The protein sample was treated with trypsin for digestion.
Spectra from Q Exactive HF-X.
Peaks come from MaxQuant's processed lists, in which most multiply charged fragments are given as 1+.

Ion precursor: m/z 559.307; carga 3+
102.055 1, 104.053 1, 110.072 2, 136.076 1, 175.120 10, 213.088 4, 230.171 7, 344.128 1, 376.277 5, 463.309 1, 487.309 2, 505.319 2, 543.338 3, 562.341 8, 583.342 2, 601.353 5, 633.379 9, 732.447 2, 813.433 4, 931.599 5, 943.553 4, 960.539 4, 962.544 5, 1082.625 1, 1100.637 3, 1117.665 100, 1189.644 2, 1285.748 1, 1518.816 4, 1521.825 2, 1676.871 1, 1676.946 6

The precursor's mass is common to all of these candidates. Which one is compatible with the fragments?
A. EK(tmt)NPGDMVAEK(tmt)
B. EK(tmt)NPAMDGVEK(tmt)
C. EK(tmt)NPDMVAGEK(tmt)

Best fit: C
Ion matches (b and y): 4 for A, 4 for B and 8 for C.

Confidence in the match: confident
Fragment annotation: 102.055: a1, 104.053: immonium M, 230.171: cleaved tag, 376.277: y1, 487.309: b2, 505.319: y2, 562.341: y3, 583.342: b3-H2O, 601.353: b3, 633.379: y4, 732.447: y5, 813.433: b5